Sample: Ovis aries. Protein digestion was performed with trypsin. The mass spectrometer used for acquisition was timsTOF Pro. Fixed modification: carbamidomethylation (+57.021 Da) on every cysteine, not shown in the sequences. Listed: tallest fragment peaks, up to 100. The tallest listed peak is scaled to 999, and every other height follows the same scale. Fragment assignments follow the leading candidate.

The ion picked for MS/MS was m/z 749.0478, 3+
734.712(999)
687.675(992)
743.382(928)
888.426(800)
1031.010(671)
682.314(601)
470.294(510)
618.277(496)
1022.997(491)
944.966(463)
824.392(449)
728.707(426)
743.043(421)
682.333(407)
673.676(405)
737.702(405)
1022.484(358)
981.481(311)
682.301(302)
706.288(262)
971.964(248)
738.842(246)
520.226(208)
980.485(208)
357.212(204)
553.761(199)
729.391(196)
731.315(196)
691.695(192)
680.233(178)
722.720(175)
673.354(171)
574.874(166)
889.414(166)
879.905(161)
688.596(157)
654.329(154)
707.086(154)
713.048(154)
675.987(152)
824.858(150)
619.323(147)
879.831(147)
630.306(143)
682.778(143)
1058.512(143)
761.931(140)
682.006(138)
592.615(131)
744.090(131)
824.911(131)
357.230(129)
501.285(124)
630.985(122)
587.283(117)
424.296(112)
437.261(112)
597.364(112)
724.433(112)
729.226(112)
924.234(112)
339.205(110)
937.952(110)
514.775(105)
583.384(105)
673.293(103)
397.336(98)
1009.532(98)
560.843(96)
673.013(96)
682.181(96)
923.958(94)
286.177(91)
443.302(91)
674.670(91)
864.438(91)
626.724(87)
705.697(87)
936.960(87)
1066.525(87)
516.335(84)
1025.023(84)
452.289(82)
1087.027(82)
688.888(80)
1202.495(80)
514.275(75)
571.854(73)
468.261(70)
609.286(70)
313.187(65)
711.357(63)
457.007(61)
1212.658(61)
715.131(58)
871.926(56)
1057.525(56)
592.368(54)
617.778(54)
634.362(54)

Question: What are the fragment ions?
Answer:
520.226 → y4
706.288 → y6 +AD
617.778 → y11 2+
682.301 → y12 2+ +E
738.842 → y13 2+ +L
824.392 → y14 2+ +K[+43.0058]
888.426 → y15 2+ +Q
944.966 → y16 2+ +L
980.485 → y17 2+ +A
1031.010 → y18 2+ +T
687.675 → y18 3+
1066.525 → y19 2+ +A
711.357 → y19 3+
286.177 → b3 +LAT
357.212 → b4 +A
470.294 → b5 +L
673.293 → y12-H2O 2+
879.905 → y15-NH3 2+
971.964 → y17-NH3 2+
1022.484 → y18-NH3 2+
1057.525 → y19-H2O 2+
339.205 → b4-H2O
452.289 → b5-H2O
743.043 → precursor-H2O 3+
743.382 → precursor-NH3 3+
313.187 → internal ALQ

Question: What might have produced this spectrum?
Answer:
  LATALQK[+43.0058]LEEAEKAADESER, highly likely